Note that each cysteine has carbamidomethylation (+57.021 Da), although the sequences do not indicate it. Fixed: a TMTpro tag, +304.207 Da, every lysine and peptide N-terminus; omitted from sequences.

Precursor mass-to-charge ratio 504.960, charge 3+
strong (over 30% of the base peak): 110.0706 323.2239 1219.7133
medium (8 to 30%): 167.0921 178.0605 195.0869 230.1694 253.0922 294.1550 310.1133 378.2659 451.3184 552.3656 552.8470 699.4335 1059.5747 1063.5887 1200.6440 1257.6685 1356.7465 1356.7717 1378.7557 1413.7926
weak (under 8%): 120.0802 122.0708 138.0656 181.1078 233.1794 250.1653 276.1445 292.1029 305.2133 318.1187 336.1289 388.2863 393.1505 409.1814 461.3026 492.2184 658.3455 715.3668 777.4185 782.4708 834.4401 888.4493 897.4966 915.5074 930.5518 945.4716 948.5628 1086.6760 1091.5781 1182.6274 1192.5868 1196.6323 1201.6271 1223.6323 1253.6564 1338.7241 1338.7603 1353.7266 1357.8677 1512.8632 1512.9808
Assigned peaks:
| m/z | ion |
|---|---|
| 110.0706 | immonium H |
| 120.0802 | immonium F |
| 305.2133 | intact tag |
| 310.1133 | int(GHD) |
| 451.3184 | y1 |
| 461.3026 | b2 |
| 552.3656 | y2 |
| 699.4335 | y3 |
| 782.4708 | y4-H2O |
| 897.4966 | y5-H2O |
| 915.5074 | y5 |
| 1091.5781 | y7-H2O |
| 1512.8632 | precursor |
Matches:
* VGHDTFTK (99%)
Modified residues: only the fixed ones | Chemical formula: C56[13C]14H111N13[15N]4O19 | Monoisotopic mass: 1511.8593 Da | Share of listed intensity explained: 31% | Bond coverage: 5 of 7

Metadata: The sample was prepared from Rattus norvegicus. Antibody-directed photo-proximity biotinylation in live neurons, streptavidin enrichment, digestion, TMT labelling and fractionation; nanoLC C18 120 min gradient on Orbitrap Exploris 480 with FAIMS (-50/-57/-64 V), positive DDA, HCD. Sample conditions: material: primary neurons. The digesting enzyme was trypsin. The instrument used was Orbitrap Exploris 480. Where isotope peaks gave a fragment's charge, it was converted to its singly charged m/z.